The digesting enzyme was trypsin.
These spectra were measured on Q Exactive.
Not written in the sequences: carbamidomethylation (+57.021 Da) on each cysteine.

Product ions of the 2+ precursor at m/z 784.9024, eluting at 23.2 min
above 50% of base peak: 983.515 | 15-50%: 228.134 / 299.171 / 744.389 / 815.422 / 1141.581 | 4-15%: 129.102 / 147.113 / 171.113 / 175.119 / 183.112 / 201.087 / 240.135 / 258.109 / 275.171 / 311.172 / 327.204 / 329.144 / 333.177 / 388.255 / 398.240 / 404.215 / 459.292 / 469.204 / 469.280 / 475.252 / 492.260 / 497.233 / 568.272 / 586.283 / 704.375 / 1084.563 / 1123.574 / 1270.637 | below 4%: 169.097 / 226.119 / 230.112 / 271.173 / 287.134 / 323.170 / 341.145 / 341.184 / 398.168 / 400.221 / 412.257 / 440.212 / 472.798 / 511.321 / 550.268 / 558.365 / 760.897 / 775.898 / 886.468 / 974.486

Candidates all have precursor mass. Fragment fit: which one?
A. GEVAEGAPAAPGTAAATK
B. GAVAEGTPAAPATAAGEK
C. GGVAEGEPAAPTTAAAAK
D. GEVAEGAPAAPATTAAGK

B, GAVAEGTPAAPATAAGEK.

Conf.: 0.99
What each peak is:
mz,ion
983.515,y11
744.389,y8
228.134,b3
1141.581,y13
299.171,b4
815.422,y9
568.272,b7-H2O
258.109,int(AEG)
240.135,int(PAA)
201.087,int(AE)
492.260,y11²⁺
1084.563,y12
329.144,int(AAGE)
1123.574,y13-H2O
1270.637,y14
586.283,b7
129.102,y1-H2O
404.215,y4
147.113,y1
475.252,y5
171.113,int(AV)
311.172,int(AAPA)
333.177,y3
886.468,y10
775.898,precursor-H2O²⁺
341.184,int(TPAA)
169.097,int(PA)